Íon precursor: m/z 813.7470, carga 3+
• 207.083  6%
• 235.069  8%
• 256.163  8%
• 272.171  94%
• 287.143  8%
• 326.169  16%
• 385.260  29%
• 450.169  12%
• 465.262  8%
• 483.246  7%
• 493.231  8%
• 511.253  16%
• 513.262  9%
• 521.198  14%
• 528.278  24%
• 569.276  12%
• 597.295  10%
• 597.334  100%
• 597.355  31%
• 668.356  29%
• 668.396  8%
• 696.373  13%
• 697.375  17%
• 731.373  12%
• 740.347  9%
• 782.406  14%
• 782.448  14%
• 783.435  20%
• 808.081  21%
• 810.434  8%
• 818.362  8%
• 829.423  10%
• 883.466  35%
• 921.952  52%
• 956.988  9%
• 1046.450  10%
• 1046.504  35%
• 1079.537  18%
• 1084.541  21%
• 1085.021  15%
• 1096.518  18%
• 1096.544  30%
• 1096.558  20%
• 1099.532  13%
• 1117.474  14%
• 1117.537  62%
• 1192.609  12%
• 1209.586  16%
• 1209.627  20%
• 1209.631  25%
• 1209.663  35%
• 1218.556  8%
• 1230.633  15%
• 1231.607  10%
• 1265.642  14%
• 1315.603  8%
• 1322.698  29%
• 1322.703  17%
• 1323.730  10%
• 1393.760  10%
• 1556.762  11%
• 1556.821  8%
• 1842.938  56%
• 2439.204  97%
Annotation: 597.334 -> y5; 272.171 -> y2; 1117.537 -> y10; 1842.938 -> b19; 1046.504 -> y9; 883.466 -> y8; 1096.544 -> b12; 385.260 -> y3; 528.278 -> b6; 808.081 -> p-NH3+++; 1209.627 -> b13; 1322.703 -> b14; 511.253 -> b6-NH3; 1230.633 -> y11; 782.406 -> y7; 1099.532 -> y10-H2O; 696.373 -> b8; 450.169 -> int AM(+31.99)TN; 1192.609 -> b13-NH3; 1556.762 -> b16; 1393.760 -> b15; 256.163 -> b3
Top candidate: VGVTGNPANTNALIAM(+31.99)TNAPDIPR
Est. probability: 0.90
Mods: dioxidation on M16; Cleavages seen: 12 of 23; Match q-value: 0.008; Observed mass: 2438.219 Da

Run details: Sample details: organism: Mycobacterium bovis BCG; medium: Sauton medium; extract: SDS-PAGE gel band, in-gel trypsin digest. Proteolysis was carried out with trypsin. What were the spectra measured on? TripleTOF 5600.